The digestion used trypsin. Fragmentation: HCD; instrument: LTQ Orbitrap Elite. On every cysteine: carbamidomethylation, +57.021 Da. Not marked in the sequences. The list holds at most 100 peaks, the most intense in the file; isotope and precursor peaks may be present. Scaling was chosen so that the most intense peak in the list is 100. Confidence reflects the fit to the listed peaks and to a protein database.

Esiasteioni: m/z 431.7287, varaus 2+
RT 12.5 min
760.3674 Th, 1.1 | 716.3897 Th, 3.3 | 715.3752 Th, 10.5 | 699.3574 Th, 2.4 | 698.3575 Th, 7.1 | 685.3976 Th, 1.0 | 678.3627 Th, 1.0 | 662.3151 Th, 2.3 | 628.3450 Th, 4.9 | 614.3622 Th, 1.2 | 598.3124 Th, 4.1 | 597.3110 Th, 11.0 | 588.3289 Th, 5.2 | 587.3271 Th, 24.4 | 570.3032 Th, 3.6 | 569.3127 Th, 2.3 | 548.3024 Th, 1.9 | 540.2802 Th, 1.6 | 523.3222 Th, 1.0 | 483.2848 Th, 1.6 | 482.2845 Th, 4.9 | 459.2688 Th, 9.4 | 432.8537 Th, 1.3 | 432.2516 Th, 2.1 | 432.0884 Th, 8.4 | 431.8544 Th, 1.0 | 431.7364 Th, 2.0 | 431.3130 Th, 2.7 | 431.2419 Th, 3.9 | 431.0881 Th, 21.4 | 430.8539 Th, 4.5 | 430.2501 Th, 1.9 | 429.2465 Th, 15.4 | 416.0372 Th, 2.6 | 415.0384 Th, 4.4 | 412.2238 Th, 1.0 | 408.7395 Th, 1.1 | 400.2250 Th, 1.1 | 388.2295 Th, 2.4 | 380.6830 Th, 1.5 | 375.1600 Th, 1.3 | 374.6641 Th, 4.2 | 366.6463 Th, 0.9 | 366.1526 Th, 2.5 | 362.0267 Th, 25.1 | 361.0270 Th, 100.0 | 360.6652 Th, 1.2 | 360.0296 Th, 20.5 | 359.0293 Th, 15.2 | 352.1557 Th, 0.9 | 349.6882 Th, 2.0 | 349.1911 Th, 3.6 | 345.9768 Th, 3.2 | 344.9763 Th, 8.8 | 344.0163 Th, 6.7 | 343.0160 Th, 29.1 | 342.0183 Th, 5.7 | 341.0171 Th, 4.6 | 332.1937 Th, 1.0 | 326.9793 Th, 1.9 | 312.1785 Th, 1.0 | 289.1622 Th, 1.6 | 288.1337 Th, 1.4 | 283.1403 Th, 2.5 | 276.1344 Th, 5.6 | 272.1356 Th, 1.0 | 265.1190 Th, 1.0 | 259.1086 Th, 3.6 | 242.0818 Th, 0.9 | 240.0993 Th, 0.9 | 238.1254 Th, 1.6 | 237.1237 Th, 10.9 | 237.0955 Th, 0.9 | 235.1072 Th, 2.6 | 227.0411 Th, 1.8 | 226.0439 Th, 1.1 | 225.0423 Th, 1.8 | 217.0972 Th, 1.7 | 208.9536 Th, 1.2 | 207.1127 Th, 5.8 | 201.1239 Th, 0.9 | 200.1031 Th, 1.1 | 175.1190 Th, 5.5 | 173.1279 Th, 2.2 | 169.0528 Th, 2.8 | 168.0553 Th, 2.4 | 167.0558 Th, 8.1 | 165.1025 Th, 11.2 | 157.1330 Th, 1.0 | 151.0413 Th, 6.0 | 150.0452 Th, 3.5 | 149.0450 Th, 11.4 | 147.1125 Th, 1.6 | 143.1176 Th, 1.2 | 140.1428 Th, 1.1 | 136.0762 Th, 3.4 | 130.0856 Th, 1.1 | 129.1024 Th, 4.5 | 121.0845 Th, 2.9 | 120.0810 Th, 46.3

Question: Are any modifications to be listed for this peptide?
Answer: No modification to report.

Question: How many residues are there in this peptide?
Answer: 7 amino acid residues.

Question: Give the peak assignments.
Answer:
175.1190: y1 +R
289.1622: y2 +N
388.2295: y3 +V
459.2688: y4 +A
587.3271: y5 +Q
276.1344: b2 +FQ
272.1356: y2-NH3
570.3032: y5-NH3
698.3575: y6-NH3
259.1086: b2-NH3
120.0810: imm(F)
121.0845: imm(F) isotope
588.3289: y5 isotope
699.3574: y6-NH3 isotope

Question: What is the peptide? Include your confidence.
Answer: FQQAVNR
Estimated probability: 0.99

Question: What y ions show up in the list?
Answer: y1, y2, y3, y4 and y5.

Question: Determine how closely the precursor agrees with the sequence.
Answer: We calculate m/z 431.7301, so the error is -3.3 ppm.

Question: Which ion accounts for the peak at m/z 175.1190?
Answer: m/z 175.1190 is due to y1, that is, the last residue (R), charge 1+.